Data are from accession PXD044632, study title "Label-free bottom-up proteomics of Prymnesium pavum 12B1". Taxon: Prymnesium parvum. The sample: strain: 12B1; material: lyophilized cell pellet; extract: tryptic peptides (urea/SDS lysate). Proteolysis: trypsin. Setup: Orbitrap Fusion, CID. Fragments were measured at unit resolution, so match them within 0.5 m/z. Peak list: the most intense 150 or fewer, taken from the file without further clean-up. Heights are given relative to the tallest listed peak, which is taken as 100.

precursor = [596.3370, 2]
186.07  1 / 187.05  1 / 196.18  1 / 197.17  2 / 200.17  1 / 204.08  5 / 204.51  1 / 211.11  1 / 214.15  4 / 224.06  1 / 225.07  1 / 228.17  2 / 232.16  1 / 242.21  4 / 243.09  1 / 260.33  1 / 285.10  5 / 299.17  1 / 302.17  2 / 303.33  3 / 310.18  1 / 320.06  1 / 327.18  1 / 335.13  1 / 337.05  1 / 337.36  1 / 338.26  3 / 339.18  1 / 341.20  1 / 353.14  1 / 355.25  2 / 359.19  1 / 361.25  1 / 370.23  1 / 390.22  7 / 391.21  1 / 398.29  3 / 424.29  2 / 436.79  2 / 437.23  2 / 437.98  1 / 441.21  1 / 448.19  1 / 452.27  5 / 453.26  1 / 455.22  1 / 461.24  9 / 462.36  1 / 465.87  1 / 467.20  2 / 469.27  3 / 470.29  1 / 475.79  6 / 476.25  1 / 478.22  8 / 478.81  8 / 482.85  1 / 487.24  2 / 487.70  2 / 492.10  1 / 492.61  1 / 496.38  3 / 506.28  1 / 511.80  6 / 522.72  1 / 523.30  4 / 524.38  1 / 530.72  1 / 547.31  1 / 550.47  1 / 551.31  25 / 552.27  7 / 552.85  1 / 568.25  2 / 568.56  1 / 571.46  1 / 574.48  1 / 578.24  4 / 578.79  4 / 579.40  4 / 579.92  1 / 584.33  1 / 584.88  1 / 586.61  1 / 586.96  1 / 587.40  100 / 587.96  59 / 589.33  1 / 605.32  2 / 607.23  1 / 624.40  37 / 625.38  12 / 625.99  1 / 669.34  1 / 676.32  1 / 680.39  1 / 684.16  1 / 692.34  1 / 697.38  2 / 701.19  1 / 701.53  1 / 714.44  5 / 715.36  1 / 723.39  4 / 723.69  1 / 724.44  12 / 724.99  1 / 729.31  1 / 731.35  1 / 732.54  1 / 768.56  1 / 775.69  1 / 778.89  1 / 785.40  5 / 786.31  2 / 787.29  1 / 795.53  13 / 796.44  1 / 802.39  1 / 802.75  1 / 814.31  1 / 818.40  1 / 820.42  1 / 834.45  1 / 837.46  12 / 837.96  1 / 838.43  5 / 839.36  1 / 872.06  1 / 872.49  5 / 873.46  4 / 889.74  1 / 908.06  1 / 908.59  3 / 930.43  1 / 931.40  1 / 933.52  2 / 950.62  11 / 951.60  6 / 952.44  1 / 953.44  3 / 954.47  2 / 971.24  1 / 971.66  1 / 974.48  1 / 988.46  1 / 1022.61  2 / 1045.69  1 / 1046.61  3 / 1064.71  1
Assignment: QIINVYASVGK
Probability correct: 99%
PTMs: none
Precursor mass error: -5.4 ppm
Share of listed intensity explained: 55%
Bond coverage: 8 of 10
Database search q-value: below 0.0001
Species: Prymnesium parvum
Neutral mass: 1190.659 Da
Ion assignments:
mz,ion
587.40,prec-18^2
624.40,y(6)
551.31,b(5)-17
625.38,y(6)+i
837.46,y(8)
950.62,y(9)
461.24,y(5)
390.22,y(4)
552.27,b(5)-17+i
475.79,y(9)^2
951.60,y(9)+i
872.49,b(8)-17
452.27,b(4)-17
785.40,b(7)-17
204.08,y(2)
714.44,b(6)-17
242.21,b(2)
723.39,y(7)
214.15,a(2)
338.26,b(3)-17
303.33,y(3)
469.27,b(4)
1046.61,y(10)-17
933.52,y(9)-17
786.31,b(7)-17+i
462.36,y(5)+i
391.21,y(4)+i
715.36,b(6)-17+i
453.26,b(4)-17+i
470.29,b(4)+i